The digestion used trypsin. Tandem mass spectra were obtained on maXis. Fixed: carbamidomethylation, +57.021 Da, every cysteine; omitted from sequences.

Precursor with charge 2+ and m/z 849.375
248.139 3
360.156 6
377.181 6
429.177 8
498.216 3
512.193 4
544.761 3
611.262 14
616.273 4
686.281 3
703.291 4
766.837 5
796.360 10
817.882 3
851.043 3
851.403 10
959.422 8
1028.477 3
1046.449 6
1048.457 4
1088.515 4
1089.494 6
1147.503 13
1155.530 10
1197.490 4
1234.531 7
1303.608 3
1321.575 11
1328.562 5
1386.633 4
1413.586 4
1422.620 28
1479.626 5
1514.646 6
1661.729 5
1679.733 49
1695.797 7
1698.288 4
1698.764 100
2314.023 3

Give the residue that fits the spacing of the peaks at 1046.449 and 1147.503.
The match is threonine (T): gap 101.054, residue mass 101.048.

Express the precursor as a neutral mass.
The m/z less the proton mass (1.00728), all multiplied by 2, is 1696.735 Da.

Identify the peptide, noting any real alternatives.
* QFTSSTSYNRGDSTF | 0.99

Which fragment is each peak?
mz,ion
1422.620,y13
1147.503,y10
1321.575,y12
796.360,y7
959.422,y8
1234.531,y11
1514.646,b14-H2O
377.181,b3
360.156,b3-NH3
1046.449,y9
766.837,b14²⁺
703.291,y13-NH3²⁺
1413.586,b13-H2O
248.139,a2

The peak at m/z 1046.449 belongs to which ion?
m/z 1046.449 corresponds to y9, i.e. the last 9 residues (SYNRGDSTF), charge 1+.

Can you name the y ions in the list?
y7, y8, y9, y10, y11, y12 and y13.